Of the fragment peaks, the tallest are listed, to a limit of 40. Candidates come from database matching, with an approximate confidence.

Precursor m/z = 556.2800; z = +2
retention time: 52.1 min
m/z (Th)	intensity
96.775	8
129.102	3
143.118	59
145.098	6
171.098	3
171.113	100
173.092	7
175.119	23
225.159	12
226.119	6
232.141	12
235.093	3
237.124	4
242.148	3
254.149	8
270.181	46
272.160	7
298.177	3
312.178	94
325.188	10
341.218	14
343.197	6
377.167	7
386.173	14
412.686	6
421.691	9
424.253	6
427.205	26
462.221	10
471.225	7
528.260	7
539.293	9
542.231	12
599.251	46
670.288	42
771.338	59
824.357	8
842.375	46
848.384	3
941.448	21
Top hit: AVVATAGN(deam)DHR [near certain]
PTMs: deamidation on N8 | Formula: C45H74N16O17 | Calculated monoisotopic mass: 1110.5418 Da | Error: +3.3 ppm | Explained intensity: 89% | Residues whose order the peaks leave open: A1-V2
Ion assignments: 171.113 -> b2, 312.178 -> y2, 143.118 -> a2, 771.338 -> y7, 599.251 -> y5, 842.375 -> y8, 270.181 -> b3, 670.288 -> y6, 427.205 -> y3, 175.119 -> y1, 941.448 -> y9, 341.218 -> b4, 386.173 -> y7(2+), 542.231 -> y4, 462.221 -> y9-H2O(2+), 421.691 -> y8(2+), 824.357 -> y8-H2O, 254.149 -> VAT-H2O internal, 173.092 -> AT internal, 471.225 -> y9(2+), 377.167 -> y7-H2O(2+), 272.160 -> VAT internal, 412.686 -> y8-H2O(2+), 145.098 -> AT-CO internal, 424.253 -> b5-H2O, 343.197 -> VATA internal

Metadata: Proteins were cut into peptides with trypsin. Instrument used: Q Exactive. Fragmentation used: HCD.